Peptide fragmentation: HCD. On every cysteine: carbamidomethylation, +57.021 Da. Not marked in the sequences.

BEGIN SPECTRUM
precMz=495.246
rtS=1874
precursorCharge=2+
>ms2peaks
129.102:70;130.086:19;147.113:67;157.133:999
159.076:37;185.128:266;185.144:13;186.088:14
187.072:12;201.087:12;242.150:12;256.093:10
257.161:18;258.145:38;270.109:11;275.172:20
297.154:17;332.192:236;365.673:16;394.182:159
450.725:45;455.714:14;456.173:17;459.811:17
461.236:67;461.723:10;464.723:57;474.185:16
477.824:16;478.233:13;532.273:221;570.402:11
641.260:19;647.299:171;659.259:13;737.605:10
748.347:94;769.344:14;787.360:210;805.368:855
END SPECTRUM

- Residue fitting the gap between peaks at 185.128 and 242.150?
  Measured gap 57.022 versus residue mass 57.021: a match to glycine (G).

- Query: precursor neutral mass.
  Computed: 988.477 Da. Method: (m/z − 1.00728) × 2.

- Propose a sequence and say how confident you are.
  ALGTDAEGQK (99%)

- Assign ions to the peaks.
  129.102	y_1-H2O
130.086	y_1-NH3
147.113	y_1
157.133	a_2
159.076	int(GT)
185.128	b_2
186.088	int(GQ)
187.072	int(DA)
201.087	int(AE)
242.150	b_3
257.161	y_2-H2O
258.145	y_2-NH3
275.172	y_2
332.192	y_3
365.673	y_7-H2O^2+
394.182	y_8-H2O^2+
450.725	y_9-H2O^2+
461.236	y_4
532.273	y_5
647.299	y_6
748.347	y_7
787.360	y_8-H2O
805.368	y_8

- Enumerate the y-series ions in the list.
  y1, y2, y3, y4, y5, y6, y7 and y8.

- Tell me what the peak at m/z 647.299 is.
  The signal at m/z 647.299 is annotated y_6: the last 6 residues (DAEGQK), charge 1+.

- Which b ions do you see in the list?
  b2 and b3.